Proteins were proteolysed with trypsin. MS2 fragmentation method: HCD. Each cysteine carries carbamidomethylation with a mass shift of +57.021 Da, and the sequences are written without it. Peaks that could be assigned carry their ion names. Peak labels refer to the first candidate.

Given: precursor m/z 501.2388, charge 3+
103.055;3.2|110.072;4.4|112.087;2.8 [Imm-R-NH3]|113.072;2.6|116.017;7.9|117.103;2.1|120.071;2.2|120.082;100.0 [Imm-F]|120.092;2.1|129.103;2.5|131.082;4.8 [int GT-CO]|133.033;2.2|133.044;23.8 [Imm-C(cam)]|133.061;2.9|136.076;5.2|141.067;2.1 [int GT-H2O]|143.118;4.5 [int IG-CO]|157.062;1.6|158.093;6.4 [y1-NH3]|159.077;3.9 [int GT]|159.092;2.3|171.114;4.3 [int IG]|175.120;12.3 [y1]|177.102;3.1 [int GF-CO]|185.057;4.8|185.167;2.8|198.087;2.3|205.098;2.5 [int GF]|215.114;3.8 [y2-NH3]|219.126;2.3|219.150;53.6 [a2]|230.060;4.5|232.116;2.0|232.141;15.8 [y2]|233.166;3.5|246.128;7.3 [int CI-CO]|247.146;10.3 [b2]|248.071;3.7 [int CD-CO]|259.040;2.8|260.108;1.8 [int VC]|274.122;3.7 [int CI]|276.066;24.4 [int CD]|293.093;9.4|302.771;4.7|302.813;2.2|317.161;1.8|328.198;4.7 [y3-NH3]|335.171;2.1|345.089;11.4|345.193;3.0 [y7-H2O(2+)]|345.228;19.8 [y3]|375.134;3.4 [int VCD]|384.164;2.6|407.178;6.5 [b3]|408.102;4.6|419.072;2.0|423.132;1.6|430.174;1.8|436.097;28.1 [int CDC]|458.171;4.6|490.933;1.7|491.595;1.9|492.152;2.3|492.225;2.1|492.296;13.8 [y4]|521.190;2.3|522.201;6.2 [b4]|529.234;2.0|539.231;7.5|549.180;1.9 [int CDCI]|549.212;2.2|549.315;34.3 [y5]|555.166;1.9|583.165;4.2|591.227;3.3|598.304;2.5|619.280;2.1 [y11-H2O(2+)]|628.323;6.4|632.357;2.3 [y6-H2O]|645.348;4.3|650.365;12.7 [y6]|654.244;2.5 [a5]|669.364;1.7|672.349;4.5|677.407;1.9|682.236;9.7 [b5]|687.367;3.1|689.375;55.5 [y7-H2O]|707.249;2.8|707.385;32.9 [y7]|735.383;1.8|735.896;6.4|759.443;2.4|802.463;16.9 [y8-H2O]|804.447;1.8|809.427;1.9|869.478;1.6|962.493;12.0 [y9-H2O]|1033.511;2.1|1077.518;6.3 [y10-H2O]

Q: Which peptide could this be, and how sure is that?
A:
1. FVCDCIGTGFLGR (very strong)

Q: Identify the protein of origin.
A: Neurexin-2 (Nrxn2, E9Q7X7, Mus musculus), residues 712 to 724; it is shared, with other genes numbering 3.